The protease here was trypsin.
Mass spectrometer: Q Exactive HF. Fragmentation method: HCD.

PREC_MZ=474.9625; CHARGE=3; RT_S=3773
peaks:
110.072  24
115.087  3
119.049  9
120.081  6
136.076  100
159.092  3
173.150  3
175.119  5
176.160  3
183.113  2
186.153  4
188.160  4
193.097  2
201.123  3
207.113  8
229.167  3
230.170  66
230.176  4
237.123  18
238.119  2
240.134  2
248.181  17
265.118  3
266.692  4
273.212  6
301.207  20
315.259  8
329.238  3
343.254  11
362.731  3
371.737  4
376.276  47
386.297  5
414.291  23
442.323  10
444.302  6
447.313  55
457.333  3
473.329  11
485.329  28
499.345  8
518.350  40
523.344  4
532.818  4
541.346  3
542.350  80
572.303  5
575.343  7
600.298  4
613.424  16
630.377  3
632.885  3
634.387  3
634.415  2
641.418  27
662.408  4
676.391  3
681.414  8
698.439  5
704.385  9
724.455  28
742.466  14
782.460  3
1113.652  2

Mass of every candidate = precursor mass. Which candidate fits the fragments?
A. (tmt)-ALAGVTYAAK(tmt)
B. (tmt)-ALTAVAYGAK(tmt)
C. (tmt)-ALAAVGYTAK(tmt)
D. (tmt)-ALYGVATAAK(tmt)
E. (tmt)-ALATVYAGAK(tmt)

A - (tmt)-ALAGVTYAAK(tmt). b and y ions that find a matching peak: 11 for A, 4 for B, 5 for C, 6 for D and 5 for E.

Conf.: confident
Matched peaks:
  136.08 imm Y
  183.11 internal VT-H2O
  201.12 internal VT
  230.17 cleaved tag
  237.12 internal TY-CO
  265.12 internal TY
  273.21 a1
  301.21 b1
  376.28 y1
  386.30 a2
  414.29 b2
  447.31 y2
  457.33 a3
  485.33 b3
  518.35 y3
  542.35 b4
  613.42 a5
  641.42 b5
  681.41 y4
  724.46 b6-H2O
  742.47 b6
  782.46 y5